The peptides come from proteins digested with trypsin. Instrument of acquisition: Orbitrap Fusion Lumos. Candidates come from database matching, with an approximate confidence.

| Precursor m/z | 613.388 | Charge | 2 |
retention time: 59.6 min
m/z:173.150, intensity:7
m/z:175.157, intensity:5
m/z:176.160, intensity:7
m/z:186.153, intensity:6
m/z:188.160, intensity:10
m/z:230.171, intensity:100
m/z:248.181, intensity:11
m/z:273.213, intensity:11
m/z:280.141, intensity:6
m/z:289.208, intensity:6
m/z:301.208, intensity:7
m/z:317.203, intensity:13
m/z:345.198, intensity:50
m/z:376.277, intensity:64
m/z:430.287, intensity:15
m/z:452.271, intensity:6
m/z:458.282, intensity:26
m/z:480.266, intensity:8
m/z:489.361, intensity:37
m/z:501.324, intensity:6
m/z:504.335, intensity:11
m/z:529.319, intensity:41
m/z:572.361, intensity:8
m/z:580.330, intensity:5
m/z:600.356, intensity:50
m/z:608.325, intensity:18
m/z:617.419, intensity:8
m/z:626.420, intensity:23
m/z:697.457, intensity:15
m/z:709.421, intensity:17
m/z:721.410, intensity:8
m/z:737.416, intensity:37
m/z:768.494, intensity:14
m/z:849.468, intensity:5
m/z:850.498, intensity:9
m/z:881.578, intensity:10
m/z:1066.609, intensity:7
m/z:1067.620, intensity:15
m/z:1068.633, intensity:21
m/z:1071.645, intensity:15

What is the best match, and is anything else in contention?
[TMT6plex]-DIAAHIK[TMT6plex], firm, 99%

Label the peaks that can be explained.
230.171 = whole tag | 376.277 = y(1) | 345.198 = b(1) | 600.356 = b(4) | 529.319 = b(3) | 489.361 = y(2) | 737.416 = b(5) | 458.282 = b(2) | 626.420 = y(3) | 709.421 = a(5) | 697.457 = y(4) | 430.287 = a(2) | 768.494 = y(5) | 317.203 = a(1) | 881.578 = y(6) | 850.498 = b(6) | 572.361 = a(4) | 501.324 = a(3) | 280.141 = internal-AAH

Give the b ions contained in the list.
b1, b2, b3, b4, b5 and b6.

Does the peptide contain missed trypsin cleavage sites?
None present.

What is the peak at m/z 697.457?
Peak m/z 697.457 -> y(4): the last 4 residues (AHIK), charge 1+.

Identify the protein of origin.
Dynein light chain 1, cytoplasmic (Dynll1, P63168), residues 37 to 43; the same sequence is also encoded elsewhere (other genes: 1).